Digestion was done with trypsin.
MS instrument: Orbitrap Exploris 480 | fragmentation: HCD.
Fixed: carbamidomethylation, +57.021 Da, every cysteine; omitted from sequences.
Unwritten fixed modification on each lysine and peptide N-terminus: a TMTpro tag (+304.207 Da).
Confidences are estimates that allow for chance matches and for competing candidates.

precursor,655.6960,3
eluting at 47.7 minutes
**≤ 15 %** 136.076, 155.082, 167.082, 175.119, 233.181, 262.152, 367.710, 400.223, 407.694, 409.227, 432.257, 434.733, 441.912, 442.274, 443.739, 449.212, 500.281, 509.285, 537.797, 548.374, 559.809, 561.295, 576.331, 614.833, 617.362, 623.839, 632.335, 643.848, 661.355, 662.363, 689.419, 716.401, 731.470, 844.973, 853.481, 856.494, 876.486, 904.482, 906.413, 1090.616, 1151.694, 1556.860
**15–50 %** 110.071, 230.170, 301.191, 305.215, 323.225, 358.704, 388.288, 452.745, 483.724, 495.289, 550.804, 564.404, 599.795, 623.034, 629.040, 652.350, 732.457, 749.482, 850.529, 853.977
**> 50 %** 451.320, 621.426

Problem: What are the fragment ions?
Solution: 451.320 (y1) | 564.404 (y2) | 621.426 (y3) | 749.482 (y4) | 850.529 (y5) | 1151.694 (y8) | 407.694 (b4(2+)) | 731.470 (y4-H2O) | 732.457 (y4-NH3) | 301.191 (b3-H3PO4(2+)) | 716.401 (b4-H3PO4) | 358.704 (b4-H3PO4(2+)) | 409.227 (b5-H3PO4(2+)) | 449.212 (b5-H2O(2+)) | 904.482 (b6-H3PO4) | 452.745 (b6-H3PO4(2+)) | 509.285 (b7-H3PO4(2+)) | 559.809 (b8-H3PO4(2+)) | 599.795 (b8-H2O(2+)) | 623.839 (b9-H3PO4(2+)) | 652.350 (b10-H3PO4(2+)) | 623.034 (parent-H3PO4(3+)) | 305.215 (whole tag)

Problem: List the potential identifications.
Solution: RAS(+79.97)DTSLTQGLK (confidence 99%)

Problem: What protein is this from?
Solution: Serine/threonine-protein kinase SIK1 (SIK1, P57059), residues 573 to 584.

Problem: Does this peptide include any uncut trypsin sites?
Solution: 1, on the C-terminal side of R1.

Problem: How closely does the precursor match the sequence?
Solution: Using the theoretical m/z of 655.6936, one obtains an error of +3.7 ppm.

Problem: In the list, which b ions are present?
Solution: b4.